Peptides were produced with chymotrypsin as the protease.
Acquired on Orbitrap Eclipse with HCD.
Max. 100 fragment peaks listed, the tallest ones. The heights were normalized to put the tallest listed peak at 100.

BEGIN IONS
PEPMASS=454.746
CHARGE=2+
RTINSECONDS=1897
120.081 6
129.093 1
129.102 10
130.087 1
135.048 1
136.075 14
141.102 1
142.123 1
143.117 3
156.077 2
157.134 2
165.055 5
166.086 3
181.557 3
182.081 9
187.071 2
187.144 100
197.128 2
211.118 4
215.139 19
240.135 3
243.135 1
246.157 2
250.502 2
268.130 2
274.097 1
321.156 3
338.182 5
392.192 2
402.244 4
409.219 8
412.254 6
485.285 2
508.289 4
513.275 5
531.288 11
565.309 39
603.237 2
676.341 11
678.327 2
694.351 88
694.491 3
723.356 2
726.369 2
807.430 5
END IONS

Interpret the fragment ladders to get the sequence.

The neutral mass is 907.477 Da for the 2+ precursor at m/z 454.746.

For the y series, read from the C-terminus and start from water plus a proton (19.018):
y1 182.081: +163.063 = Y
y2 338.182: +156.101 = R
y3 409.219: +71.037 = A
y4 508.289: +99.070 = V
y5 565.309: +57.020 = G
y6 694.351: +129.042 = E
y7 807.430: +113.079 = L/I
Delta (MH+ - last y): 101.05 = T

The peptide in the match is TLEGVARY, at 907.476 Da by calculation. Note that the steps do not separate L from I.

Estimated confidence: 99%
Marked peaks: 136.075 -> immonium Y, 182.081 -> y1, 187.071 -> internal EG, 187.144 -> a2, 197.128 -> b2-H2O, 215.139 -> b2, 243.135 -> internal LE, 321.156 -> y2-NH3, 338.182 -> y2, 392.192 -> y3-NH3, 409.219 -> y3, 508.289 -> y4, 565.309 -> y5, 676.341 -> y6-H2O, 694.351 -> y6, 807.430 -> y7